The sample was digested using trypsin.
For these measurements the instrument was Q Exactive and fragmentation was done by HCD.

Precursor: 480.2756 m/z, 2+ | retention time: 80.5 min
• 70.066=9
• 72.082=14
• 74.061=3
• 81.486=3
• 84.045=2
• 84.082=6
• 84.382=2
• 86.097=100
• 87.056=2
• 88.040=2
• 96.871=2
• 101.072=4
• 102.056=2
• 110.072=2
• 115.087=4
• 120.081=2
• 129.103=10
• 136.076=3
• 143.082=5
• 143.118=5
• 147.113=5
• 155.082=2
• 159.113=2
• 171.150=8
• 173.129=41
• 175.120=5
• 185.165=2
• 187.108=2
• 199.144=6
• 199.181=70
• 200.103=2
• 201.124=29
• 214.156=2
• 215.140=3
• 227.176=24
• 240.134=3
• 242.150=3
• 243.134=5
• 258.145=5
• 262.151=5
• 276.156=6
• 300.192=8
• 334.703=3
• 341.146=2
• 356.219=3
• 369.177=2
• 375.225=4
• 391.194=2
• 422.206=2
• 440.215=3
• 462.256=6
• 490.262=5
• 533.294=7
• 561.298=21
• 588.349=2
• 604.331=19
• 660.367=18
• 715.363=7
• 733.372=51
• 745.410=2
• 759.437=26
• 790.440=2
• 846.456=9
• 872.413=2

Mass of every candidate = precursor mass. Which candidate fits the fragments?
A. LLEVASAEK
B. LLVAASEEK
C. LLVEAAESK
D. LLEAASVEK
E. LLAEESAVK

Answer: D
Matched b and y ions per candidate: 7 for A, 5 for B, 4 for C, 10 for D and 5 for E.

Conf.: 99%
Annotated peaks:
72.082 → Imm-V
84.045 → Imm-E-H2O
84.082 → Imm-K-NH3
86.097 → Imm-L/I
102.056 → Imm-E
115.087 → AA-CO internal
129.103 → y1-H2O
143.082 → AA internal
147.113 → y1
159.113 → SV-CO internal
187.108 → SV internal
199.181 → a2
215.140 → LE-CO internal
227.176 → b2
243.134 → LE internal
258.145 → y2-H2O
276.156 → y2
356.219 → b3
375.225 → y3
462.256 → y4
533.294 → y5
604.331 → y6
715.363 → y7-H2O
733.372 → y7
846.456 → y8